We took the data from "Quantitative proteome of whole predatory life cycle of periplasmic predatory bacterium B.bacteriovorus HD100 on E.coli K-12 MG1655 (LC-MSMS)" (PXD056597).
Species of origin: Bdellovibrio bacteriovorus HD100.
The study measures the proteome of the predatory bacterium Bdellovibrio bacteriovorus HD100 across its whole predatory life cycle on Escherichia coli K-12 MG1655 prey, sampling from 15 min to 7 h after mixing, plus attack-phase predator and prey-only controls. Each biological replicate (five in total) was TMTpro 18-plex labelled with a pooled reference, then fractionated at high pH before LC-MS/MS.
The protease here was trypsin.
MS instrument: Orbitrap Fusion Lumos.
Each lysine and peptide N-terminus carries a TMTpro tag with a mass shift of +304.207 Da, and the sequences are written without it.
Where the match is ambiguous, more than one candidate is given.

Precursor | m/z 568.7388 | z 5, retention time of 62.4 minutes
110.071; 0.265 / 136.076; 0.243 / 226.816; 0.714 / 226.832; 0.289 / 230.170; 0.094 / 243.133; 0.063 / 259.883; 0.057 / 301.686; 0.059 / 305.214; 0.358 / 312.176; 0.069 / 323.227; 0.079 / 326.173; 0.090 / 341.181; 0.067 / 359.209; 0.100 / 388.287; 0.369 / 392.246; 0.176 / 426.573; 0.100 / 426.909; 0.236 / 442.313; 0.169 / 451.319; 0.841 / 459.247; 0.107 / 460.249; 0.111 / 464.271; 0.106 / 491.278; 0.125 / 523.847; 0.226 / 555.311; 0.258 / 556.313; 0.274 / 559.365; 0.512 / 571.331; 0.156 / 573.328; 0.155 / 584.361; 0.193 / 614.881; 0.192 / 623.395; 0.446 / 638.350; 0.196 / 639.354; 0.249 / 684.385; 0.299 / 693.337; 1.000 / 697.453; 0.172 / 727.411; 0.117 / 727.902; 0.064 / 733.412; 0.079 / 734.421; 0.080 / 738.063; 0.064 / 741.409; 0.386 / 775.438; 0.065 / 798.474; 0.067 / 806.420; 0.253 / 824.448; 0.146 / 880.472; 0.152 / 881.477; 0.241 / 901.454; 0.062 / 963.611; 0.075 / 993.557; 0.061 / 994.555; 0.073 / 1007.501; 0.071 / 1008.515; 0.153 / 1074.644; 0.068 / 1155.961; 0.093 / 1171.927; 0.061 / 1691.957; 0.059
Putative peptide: SADDLEKNIQAYKK
Est. probability: 0.99
Modifications: only the fixed ones
Formula: C102[13C]28H215N23[15N]8O37
Precursor error: -0.7 ppm
Backbone bonds with an ion: 10 of 13
Species: Bdellovibrio bacteriovorus
Precursor neutral mass: 2838.658 Da
Stretches of unproven order: A2-D4, E6-K7
Fragment assignments: 693.337 (b_4+), 451.319 (y_1+), 559.365 (y_4++), 623.395 (y_5++), 741.409 (b_8++), 305.214 (cleaved tag), 684.385 (b_7++), 806.420 (b_5+), 136.076 (immonium Y), 523.847 (y_3++), 614.881 (y_5-NH3++), 392.246 (b_1+), 442.313 (y_2++), 243.133 (internal LE)